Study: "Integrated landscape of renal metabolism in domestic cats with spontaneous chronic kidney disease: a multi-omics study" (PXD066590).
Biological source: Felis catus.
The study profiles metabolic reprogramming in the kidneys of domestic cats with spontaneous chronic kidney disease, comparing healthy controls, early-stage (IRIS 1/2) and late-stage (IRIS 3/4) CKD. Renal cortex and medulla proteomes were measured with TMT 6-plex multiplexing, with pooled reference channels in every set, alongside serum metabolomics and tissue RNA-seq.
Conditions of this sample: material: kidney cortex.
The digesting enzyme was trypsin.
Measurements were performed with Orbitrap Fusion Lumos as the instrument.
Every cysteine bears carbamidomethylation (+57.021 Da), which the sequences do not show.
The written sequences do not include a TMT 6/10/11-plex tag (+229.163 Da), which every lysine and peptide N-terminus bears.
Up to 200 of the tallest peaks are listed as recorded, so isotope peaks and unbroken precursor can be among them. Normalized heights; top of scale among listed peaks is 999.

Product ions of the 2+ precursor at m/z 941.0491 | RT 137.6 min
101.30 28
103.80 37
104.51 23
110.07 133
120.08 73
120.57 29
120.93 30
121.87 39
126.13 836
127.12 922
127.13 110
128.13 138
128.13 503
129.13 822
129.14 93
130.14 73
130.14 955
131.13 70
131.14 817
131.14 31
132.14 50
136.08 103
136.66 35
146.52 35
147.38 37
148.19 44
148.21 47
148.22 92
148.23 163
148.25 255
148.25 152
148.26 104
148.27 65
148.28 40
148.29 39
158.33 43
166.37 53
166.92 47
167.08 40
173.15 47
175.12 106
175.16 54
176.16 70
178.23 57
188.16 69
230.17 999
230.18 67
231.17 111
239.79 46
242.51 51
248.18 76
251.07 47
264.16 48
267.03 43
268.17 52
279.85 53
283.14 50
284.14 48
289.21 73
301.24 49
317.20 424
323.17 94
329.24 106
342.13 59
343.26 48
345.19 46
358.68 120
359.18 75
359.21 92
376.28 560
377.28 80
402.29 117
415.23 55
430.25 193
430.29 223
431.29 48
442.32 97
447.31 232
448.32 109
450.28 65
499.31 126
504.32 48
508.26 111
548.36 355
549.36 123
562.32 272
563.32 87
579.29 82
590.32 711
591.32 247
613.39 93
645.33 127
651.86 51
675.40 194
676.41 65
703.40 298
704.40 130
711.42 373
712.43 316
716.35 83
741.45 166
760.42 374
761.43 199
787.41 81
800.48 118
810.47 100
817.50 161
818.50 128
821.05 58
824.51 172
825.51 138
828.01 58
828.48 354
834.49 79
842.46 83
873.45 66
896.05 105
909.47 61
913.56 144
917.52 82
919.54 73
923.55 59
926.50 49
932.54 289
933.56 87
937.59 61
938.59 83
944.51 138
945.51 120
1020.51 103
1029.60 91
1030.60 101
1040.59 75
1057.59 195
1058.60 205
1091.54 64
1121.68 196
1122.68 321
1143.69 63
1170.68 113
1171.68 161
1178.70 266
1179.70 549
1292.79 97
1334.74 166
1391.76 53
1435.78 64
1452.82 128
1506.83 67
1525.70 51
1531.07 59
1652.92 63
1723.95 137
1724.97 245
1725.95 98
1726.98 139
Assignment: SLCLGPSLIYTAK
Confidence in the match: 0.99
Other candidates: none in contention
Theoretical neutral mass: 1880.0847 Da; Mass error: -0.6 ppm; Explained intensity: 62%; Bonds covered: 11 of 12; Measured neutral mass: 1880.084 Da
Fragment ions:
* 126.13 = tag reporter
* 127.12 = tag reporter
* 127.13 = tag reporter
* 128.13 = tag reporter
* 128.13 = tag reporter
* 129.13 = tag reporter
* 129.14 = tag reporter
* 130.14 = tag reporter
* 130.14 = tag reporter
* 131.13 = tag reporter
* 131.14 = tag reporter
* 131.14 = tag reporter
* 132.14 = tag reporter+i
* 136.08 = immonium Y
* 230.17 = intact tag
* 231.17 = intact tag+i
* 268.17 = internal LGP
* 289.21 = a1
* 317.20 = b1
* 376.28 = y1
* 377.28 = y1+i
* 402.29 = a2
* 430.29 = b2
* 431.29 = b2+i
* 447.31 = y2
* 448.32 = y2+i
* 548.36 = y3
* 549.36 = y3+i
* 562.32 = a3
* 563.32 = a3+i
* 590.32 = b3
* 591.32 = b3+i
* 675.40 = a4
* 676.41 = a4+i
* 703.40 = b4
* 704.40 = b4+i
* 711.42 = y4
* 712.43 = y4+i
* 760.42 = b5
* 761.43 = b5+i
* 824.51 = y5
* 825.51 = y5+i
* 926.50 = b7-H2O
* 932.54 = precursor-NH3(2+)
* 937.59 = y6
* 944.51 = b7
* 945.51 = b7+i
* 1029.60 = a8
* 1030.60 = a8+i
* 1057.59 = b8
* 1058.60 = b8+i
* 1121.68 = y8
* 1170.68 = b9
* 1171.68 = b9+i
* 1178.70 = y9